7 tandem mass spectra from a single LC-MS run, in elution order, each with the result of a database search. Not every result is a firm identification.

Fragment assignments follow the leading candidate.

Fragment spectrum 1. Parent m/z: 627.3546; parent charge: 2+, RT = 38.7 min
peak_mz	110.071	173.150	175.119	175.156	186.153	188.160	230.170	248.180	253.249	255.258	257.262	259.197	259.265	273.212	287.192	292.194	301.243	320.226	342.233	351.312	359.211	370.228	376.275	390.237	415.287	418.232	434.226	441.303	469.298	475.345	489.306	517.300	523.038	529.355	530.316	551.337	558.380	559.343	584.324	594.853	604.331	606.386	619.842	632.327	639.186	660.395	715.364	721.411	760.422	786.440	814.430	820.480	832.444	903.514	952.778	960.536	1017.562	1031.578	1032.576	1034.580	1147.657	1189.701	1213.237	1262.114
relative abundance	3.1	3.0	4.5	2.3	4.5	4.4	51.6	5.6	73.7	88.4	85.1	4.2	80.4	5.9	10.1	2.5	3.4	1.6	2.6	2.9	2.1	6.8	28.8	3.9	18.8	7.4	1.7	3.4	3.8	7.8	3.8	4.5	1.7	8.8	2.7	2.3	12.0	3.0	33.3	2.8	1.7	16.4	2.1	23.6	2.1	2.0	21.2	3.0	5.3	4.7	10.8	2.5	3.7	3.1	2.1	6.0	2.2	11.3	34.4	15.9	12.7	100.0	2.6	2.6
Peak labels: 230.170 = intact tag; 259.197 = a1; 287.192 = b1; 370.228 = b2-CH4SO; 376.275 = y1; 434.226 = b2; 469.298 = b3-CH4SO; 475.345 = y2; 584.324 = b4-CH4SO; 606.386 = y3; 715.364 = b5-CH4SO; 721.411 = y4; 814.430 = b6-CH4SO; 820.480 = y5; 903.514 = y6-CH4SO
Matches:
1. (tmt)-GM(ox)VDMVK(tmt) - 50%
2. (tmt)-GMVDM(ox)VK(tmt) - 40%
Same sequence; the site is what is uncertain.

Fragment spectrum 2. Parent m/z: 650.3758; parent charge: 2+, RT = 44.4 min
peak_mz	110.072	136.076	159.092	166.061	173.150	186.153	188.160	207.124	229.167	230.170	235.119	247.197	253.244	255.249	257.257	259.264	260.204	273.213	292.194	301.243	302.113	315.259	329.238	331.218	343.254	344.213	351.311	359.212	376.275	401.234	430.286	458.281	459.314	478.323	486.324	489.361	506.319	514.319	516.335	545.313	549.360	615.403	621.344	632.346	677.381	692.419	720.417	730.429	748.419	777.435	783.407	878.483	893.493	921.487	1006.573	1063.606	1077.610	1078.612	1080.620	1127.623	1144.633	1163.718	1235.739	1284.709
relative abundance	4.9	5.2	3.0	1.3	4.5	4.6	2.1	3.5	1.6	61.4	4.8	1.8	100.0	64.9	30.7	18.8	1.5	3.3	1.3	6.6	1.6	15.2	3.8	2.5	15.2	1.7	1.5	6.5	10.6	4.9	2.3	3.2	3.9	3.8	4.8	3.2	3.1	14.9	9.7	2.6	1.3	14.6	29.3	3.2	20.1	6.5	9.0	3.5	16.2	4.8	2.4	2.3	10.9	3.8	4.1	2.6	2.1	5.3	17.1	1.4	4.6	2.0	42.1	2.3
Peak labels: 136.076 = imm. Y; 230.170 = intact tag; 315.259 = a1; 343.254 = b1; 376.275 = y1; 459.314 = y2-CH4SO; 478.323 = a2; 506.319 = b2; 516.335 = y3-CH4SO; 615.403 = y4-CH4SO; 621.344 = b3; 692.419 = a4; 720.417 = b4; 730.429 = y5-CH4SO; 777.435 = b5; 893.493 = y6-CH4SO
Matches:
1. (tmt)-IYDVGM(ox)K(tmt) - 90%
Modifications: a TMT 6/10/11-plex tag on the N-terminus, oxidation on M6 and a TMT 6/10/11-plex tag on K7 | Explained intensity: 32% | Bonds covered: 6 of 6 | Order not fixed by the main ion series: none

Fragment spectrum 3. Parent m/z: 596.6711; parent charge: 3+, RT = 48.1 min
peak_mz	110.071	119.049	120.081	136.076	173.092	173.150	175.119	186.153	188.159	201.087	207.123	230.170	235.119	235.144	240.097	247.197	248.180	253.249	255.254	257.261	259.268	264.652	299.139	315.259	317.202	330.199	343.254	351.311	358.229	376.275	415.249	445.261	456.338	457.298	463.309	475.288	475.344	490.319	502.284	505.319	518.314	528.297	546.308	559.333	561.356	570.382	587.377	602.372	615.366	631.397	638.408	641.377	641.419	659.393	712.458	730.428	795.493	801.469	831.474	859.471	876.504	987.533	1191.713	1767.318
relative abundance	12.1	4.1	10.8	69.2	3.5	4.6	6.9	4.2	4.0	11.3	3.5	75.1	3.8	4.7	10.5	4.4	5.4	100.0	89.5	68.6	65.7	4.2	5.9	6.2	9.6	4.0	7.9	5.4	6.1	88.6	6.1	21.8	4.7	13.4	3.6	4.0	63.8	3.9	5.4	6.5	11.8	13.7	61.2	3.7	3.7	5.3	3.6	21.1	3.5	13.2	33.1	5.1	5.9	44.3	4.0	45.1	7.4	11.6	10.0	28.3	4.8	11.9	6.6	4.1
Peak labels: 136.076 = imm. Y; 173.092 = int AE-CO; 201.087 = int AE; 230.170 = intact tag; 317.202 = b1; 376.275 = y1; 445.261 = b2; 475.344 = y2; 518.314 = a3; 528.297 = b3-H2O; 546.308 = b3; 631.397 = a4; 638.408 = y3; 641.377 = b4-H2O; 659.393 = b4; 730.428 = b5; 801.469 = y4; 831.474 = a6; 859.471 = b6; 987.533 = b7
Matches:
1. (tmt)-SQTLAEQYYVK(tmt) - 99%
Modifications: a TMT 6/10/11-plex tag on the N-terminus and a TMT 6/10/11-plex tag on K11 | Explained intensity: 53% | Bonds covered: 10 of 10 | Order not fixed by the main ion series: none

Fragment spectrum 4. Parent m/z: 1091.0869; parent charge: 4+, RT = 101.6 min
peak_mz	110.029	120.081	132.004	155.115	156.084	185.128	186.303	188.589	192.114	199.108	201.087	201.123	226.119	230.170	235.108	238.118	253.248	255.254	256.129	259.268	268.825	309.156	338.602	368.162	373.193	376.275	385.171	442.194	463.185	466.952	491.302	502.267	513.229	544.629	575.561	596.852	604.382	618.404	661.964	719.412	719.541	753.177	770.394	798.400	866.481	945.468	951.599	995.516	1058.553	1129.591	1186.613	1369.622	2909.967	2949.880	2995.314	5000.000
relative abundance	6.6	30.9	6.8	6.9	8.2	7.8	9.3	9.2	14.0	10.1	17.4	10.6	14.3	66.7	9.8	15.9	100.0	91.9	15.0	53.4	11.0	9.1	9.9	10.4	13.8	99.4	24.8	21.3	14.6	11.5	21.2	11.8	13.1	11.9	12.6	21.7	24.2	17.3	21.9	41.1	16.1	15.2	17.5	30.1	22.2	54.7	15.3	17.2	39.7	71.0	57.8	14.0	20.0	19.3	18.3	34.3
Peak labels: 120.081 = imm. F; 226.119 = int AGP; 230.170 = intact tag; 238.118 = int GPT-H2O; 256.129 = int GPT; 376.275 = y1; 385.171 = int PTGE; 463.185 = int AEFD; 491.302 = y2; 604.382 = y3; 719.412 = y4; 798.400 = b5; 866.481 = y5; 945.468 = b6; 995.516 = y6; 1058.553 = b7; 1129.591 = b8; 1186.613 = b9
Matches:
1. (tmt)-FYGNSFIAGPTGEIVSIADDK(tmt)EEAVLIAEFDLDK(tmt) - 90%
Modifications: a TMT 6/10/11-plex tag on the N-terminus, a TMT 6/10/11-plex tag on K21 and a TMT 6/10/11-plex tag on K34 | Explained intensity: 48% | Bonds covered: 11 of 33 | Order not fixed by the main ion series: F1-S5, P10-A28

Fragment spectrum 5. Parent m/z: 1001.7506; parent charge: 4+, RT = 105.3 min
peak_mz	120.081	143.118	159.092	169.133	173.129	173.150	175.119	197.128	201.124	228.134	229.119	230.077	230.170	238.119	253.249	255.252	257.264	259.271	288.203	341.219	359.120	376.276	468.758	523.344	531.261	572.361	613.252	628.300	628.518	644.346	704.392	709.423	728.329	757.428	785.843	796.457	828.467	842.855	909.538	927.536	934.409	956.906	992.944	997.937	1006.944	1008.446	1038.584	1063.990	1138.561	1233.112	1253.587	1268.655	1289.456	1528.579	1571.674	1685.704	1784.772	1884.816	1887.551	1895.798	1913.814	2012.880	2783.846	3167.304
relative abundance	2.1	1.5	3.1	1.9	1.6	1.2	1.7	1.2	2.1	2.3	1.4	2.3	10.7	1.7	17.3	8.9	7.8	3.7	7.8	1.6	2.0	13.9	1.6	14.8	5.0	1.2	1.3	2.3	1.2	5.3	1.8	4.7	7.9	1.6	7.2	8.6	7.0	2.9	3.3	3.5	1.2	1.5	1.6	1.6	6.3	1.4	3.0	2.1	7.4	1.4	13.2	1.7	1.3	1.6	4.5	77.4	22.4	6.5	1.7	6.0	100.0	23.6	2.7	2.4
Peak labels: 120.081 = imm. F; 159.092 = imm. W; 173.129 = int SL-CO; 201.124 = int SL; 228.134 = int LN; 229.119 = int VE; 230.077 = int ND; 230.170 = intact tag; 341.219 = int ILGG; 359.120 = int NDE; 376.276 = y1; 468.758 = b4 2+; 523.344 = y2; 709.423 = y3; 728.329 = b9 2+; 785.843 = b10 2+; 796.457 = y4; 909.538 = y5; 997.937 = b14-H2O 2+; 1006.944 = b14 2+; 1038.584 = y6; 1138.561 = b6; 1253.587 = b7; 1685.704 = b11; 1784.772 = b12; 1895.798 = b13-H2O; 1913.814 = b13; 2012.880 = b14
Matches:
1. [+229.1629]-AC[+45.9877]K[+229.1629]ESDDSDDDVEVILGGIASLNDELSWFK[+229.1629] - 90%

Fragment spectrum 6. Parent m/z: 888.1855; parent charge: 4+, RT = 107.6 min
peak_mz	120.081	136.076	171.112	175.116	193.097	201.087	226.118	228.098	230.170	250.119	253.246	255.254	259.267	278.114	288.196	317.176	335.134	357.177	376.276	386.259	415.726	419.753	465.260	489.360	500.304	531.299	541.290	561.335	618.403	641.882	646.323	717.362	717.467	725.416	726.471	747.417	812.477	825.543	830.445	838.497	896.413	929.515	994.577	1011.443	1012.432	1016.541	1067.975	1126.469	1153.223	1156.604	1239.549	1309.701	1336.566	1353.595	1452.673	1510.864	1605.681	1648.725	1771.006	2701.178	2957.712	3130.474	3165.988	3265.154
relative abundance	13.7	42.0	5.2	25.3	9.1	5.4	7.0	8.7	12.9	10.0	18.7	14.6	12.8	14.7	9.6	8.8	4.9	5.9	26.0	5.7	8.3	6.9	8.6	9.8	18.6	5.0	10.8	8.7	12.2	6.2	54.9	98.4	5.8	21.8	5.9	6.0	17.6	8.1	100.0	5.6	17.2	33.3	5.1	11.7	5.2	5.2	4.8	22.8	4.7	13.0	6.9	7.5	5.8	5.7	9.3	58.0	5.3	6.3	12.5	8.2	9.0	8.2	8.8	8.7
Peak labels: 136.076 = imm. Y; 171.112 = int GL; 175.116 = y1; 201.087 = int AE; 230.170 = intact tag; 250.119 = int YN-CO; 278.114 = int YN; 335.134 = int GYN; 531.299 = b3; 561.335 = y5; 646.323 = b4; 717.362 = b5; 747.417 = y6; 830.445 = b6; 896.413 = y7; 929.515 = b7; 1011.443 = y8; 1016.541 = b8; 1126.469 = y9; 1156.604 = b10-H2O; 1239.549 = y10; 1336.566 = y11-NH3; 1353.595 = y11; 1452.673 = y12
Matches:
1. [+229.1629]-ETADALVSTGLAELGYNYVNIDDC[+45.9877]WSSVIR - 90%

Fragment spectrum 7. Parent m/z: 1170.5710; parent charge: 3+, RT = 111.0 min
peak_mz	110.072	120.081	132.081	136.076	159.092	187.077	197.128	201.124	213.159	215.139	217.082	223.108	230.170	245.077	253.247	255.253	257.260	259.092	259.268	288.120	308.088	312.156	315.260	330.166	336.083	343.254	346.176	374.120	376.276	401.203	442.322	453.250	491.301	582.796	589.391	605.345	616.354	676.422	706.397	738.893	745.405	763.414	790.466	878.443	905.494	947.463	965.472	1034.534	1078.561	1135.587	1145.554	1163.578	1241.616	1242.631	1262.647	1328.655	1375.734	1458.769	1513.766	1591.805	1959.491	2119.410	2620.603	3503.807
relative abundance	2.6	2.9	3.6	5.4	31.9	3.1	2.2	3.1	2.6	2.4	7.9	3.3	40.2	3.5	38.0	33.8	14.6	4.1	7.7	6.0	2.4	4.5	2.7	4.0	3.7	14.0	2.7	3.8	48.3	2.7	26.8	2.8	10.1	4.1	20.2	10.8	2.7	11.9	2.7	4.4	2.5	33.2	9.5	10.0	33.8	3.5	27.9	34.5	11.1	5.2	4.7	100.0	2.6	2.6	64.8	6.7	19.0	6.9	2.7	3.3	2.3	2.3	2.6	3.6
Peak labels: 120.081 = imm. F; 136.076 = imm. Y; 159.092 = imm. W; 197.128 = int LT-H2O; 201.124 = int LS; 213.159 = int VL; 215.139 = int LT; 217.082 = int TD; 230.170 = intact tag; 245.077 = int DE; 259.092 = int EE; 288.120 = int TDA; 308.088 = int C[+45.9877]W-CO; 312.156 = int LTD-H2O; 315.260 = a1; 330.166 = int LTD; 336.083 = int C[+45.9877]W; 343.254 = b1; 374.120 = int DEE; 376.276 = y1; 401.203 = int LTDA; 442.322 = b2; 491.301 = y2; 589.391 = b3; 605.345 = y3; 676.422 = b4; 706.397 = y4; 745.405 = y5-H2O; 763.414 = y5; 790.466 = b5; 878.443 = y6; 905.494 = b6; 947.463 = y7-H2O; 965.472 = y7; 1034.534 = b7; 1078.561 = y8; 1135.587 = a8; 1163.578 = b8; 1241.616 = y9; 1262.647 = b9; 1328.655 = y10; 1375.734 = b10; 1458.769 = b11-H2O; 1591.805 = b12
Matches:
1. [+229.1629]-LVFSNDEEVLTDAC[+45.9877]WALSYLSDGTNDK[+229.1629] - 90%

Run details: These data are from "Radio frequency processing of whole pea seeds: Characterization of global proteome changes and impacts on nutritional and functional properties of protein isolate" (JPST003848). Source organism: Lathyrus oleraceus subsp. oleraceus. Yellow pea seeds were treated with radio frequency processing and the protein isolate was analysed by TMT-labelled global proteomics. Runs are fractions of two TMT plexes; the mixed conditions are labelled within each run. Conditions of this sample: material: seed protein isolate. Cleaved with trypsin. Instrument: Q Exactive.